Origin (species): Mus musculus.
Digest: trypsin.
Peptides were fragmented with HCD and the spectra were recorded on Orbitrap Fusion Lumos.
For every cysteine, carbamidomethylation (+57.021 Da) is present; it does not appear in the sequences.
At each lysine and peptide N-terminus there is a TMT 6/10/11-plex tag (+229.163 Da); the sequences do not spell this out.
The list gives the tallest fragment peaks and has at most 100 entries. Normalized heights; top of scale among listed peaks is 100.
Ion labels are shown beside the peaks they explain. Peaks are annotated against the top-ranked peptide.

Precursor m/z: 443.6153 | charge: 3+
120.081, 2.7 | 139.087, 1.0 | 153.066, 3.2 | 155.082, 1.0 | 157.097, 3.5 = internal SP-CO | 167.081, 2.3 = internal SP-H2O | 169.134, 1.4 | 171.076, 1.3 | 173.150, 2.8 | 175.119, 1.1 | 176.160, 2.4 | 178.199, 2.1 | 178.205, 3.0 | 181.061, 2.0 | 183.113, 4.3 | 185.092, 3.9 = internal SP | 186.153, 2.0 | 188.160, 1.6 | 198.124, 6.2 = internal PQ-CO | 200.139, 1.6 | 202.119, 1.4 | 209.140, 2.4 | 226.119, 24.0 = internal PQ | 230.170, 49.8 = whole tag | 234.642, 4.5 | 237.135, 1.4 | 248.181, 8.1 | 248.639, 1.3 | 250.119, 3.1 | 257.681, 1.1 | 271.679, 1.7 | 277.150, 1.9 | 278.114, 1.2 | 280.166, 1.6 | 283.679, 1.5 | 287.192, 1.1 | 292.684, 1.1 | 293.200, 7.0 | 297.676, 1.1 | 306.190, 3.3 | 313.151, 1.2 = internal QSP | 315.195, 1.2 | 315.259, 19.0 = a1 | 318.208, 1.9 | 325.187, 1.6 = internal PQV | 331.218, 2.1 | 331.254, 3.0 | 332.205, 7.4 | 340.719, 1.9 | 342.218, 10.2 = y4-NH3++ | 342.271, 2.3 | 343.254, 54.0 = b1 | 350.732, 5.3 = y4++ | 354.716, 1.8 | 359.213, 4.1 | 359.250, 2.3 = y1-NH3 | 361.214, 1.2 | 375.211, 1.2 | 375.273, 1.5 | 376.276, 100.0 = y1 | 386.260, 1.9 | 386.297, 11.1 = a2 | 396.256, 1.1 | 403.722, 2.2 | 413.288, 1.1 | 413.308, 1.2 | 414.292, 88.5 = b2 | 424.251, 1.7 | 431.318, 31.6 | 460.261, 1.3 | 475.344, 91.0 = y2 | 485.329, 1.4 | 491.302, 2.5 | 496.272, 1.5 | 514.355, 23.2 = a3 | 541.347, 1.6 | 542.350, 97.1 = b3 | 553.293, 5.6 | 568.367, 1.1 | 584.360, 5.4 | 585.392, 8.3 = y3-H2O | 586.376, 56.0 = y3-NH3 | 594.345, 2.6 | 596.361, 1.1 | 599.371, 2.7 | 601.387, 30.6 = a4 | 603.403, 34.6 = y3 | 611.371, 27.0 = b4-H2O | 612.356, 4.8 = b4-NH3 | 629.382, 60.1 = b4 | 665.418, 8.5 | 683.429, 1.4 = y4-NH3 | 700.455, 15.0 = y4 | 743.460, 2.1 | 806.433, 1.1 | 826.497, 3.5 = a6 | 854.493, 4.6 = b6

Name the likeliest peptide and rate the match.
LAQSPQVK (prob. 0.99)

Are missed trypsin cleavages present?
No site was missed.

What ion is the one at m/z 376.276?
m/z 376.276 corresponds to y1, i.e. the last residue (K), charge 1+.

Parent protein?
Trifunctional purine biosynthetic protein adenosine-3 (Gart, Q64737), residues 21 to 28.

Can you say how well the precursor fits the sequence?
Calculated m/z 443.6149 implies an error of +0.9 ppm.